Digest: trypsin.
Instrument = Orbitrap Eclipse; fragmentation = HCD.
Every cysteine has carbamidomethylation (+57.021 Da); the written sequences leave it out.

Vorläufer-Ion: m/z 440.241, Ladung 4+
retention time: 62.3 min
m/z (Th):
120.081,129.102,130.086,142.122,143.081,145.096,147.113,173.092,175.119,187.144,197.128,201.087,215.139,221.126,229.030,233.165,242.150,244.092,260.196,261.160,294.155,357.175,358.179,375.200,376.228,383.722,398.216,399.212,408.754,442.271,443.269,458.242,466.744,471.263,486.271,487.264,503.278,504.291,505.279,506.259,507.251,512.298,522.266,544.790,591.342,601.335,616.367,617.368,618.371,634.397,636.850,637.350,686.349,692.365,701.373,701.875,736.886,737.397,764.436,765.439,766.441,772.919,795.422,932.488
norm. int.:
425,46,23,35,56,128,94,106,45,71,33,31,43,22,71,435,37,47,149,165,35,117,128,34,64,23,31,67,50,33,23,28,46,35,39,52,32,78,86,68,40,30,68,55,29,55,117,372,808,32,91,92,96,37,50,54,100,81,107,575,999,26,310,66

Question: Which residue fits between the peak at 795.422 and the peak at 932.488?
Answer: The gap is 137.066, which matches histidine (H), residue mass 137.059.

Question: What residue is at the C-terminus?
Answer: Residue: arginine (R).

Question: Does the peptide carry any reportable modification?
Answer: Yes. On the peptide: formylation on K8.

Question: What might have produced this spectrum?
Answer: ITAAEALK(+27.99)HPWISHR
Assignment confidence: fairly confident, 90%

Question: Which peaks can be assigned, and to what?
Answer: 795.422 is y6; 736.886 is y12^2+; 637.350 is y10^2+ isotope; 636.850 is y10^2+; 187.144 is a2; 399.212 is y3; 932.488 is y7; 544.790 is y8^2+; 601.335 is y9^2+; 701.875 is y11^2+ isotope; 701.373 is y11^2+; 466.744 is y7^2+; 175.119 is y1; 215.139 is b2; 692.365 is y11-18^2+; 197.128 is b2-18; 398.216 is y6^2+; 512.298 is y4; 458.242 is y7-17^2+

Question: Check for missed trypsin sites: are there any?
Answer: Count: 0.

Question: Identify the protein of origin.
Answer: Calcium/calmodulin-dependent protein kinase type II subunit alpha (CAMK2A, Q9UQM7), residues 260 to 274.

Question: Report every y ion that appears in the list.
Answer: y1, y3, y4, y6, y7, y8, y9, y10, y11 and y12.

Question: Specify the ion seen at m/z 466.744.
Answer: m/z 466.744: y7^2+, the last 7 residues (HPWISHR), charge 2+.